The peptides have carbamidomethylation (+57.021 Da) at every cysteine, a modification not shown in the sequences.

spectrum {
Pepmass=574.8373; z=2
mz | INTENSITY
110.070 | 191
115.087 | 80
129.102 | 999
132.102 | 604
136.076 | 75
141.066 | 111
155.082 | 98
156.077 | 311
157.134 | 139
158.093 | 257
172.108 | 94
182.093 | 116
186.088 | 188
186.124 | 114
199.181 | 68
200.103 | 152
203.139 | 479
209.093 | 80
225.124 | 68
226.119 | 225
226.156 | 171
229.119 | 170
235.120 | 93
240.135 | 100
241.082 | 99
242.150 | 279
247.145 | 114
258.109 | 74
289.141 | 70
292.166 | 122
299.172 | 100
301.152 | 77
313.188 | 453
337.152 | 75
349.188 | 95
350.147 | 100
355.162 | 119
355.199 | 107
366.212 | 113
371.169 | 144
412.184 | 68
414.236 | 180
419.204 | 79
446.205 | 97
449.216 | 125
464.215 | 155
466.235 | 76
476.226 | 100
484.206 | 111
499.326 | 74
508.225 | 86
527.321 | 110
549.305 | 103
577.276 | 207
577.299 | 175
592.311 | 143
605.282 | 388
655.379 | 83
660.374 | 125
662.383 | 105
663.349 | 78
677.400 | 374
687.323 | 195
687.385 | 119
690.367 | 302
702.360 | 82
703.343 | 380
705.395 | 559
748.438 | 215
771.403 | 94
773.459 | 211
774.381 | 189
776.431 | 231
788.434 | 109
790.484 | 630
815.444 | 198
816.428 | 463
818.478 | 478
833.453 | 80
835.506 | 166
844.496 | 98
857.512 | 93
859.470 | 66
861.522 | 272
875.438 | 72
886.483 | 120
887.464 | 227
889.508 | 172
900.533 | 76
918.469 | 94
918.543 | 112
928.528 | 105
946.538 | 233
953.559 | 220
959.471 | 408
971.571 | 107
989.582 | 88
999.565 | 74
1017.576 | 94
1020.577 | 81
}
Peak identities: a7 at 790.48, y1 at 132.10, b6 at 705.40, y2 at 203.14, b7 at 818.48, y3-H2O at 313.19, a6 at 677.40, b8 at 946.54, b5 at 592.31, b2 at 292.17, b6-H2O at 687.39, a8 at 918.54, b8-H2O at 928.53, b3 at 349.19, b9 at 1017.58, y8 at 857.51, a9 at 989.58, y9 at 1020.58, Imm-Y at 136.08, b9-H2O at 999.57
Interpretation: KYGKDIIQAL - 0.98
Modified residues: none; Formula: C53H89N13O15; Monoisotopic mass: 1147.6601 Da; Precursor mass error: -0.1 ppm; Explained intensity: 28%; Taxon: Caenorhabditis elegans; Precursor neutral mass: 1147.660 Da; Order not shown by the fragments: K4-D5

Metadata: The biological material was derived from Caenorhabditis elegans. Proteolytic enzyme: chymotrypsin.